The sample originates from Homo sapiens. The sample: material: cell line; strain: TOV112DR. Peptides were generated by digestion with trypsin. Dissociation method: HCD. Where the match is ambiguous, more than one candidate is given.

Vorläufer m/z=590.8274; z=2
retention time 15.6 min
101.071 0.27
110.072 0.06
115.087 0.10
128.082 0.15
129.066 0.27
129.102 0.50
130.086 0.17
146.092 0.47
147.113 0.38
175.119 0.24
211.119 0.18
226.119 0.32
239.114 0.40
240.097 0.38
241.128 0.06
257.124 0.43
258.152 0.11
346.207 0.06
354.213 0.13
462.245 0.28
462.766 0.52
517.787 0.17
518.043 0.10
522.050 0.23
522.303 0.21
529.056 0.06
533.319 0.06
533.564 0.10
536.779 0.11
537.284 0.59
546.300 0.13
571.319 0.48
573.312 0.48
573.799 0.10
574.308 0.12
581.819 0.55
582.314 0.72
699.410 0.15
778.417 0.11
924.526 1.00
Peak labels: y1 +K at 147.11; y3 +AQ at 346.21; y5 +PQ at 571.32; y6 +K at 699.41; y8 +PQ at 924.53; y8^2 at 462.77; b2 +QQ at 257.12; y1-H2O at 129.10; y1-NH3 at 130.09; b2-H2O at 239.11; b2-NH3 at 240.10; a1 at 101.07; precursor-H2O^2 at 581.82; precursor-NH3^2 at 582.31; int(QP) at 226.12; int(PQK) at 354.21
Best candidate: QQPQKPQAQK
Confidence: 0.99
Molecular formula: C50H85N17O16; Calculated mass: 1179.6360 Da; Mass error: +3.6 ppm; Intensity explained: 59%; Cleavages seen: 5 of 9; From protein: Protein RRP5 homolog (PDCD11, Q14690); Protein positions: 1458-1467; Measured neutral mass: 1179.640 Da; Order taken from the database: P3-Q4, P6-Q7, A8-Q9